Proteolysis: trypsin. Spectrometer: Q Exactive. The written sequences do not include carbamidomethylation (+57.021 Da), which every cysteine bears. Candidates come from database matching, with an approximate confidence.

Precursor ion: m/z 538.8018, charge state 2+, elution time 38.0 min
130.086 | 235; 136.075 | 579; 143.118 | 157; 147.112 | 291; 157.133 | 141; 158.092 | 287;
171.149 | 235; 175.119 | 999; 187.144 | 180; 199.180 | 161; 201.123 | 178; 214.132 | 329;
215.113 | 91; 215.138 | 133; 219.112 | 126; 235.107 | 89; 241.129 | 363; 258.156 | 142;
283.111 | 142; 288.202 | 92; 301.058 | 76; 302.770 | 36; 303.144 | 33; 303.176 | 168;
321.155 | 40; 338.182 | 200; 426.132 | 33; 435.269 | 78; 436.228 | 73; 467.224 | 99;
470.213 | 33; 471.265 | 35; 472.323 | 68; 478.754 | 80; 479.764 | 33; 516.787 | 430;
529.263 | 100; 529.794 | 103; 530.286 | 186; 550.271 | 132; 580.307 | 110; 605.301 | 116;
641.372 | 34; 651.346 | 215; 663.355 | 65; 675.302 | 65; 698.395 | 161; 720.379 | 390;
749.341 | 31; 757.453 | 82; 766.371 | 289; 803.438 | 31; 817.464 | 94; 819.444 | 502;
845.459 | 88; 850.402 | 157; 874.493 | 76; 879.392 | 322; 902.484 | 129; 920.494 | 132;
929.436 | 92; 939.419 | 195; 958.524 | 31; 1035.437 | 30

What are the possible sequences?
TRVGINGFGR
Reliability: 99%
Next best: none close

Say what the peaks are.
175.12 [y1] | 819.44 [y8] | 720.38 [y7] | 241.13 [b2-17] | 158.09 [y1-17] | 530.29 [prec-17^2] | 698.40 [b7] | 258.16 [b2] | 550.27 [y5] | 902.48 [b9] | 529.79 [prec-18^2] | 817.46 [a8] | 215.11 [y2-17] | 845.46 [b8] | 874.49 [a9] | 436.23 [y4] | 663.36 [y6] | 641.37 [b6] | 479.76 [y9-17^2] | 958.52 [y9-17]

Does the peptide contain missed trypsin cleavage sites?
Yes; the enzyme missed 1, after R2.

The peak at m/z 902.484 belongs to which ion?
m/z 902.484 is identified as b9, representing the first 9 residues (TRVGINGFG), charge 1+.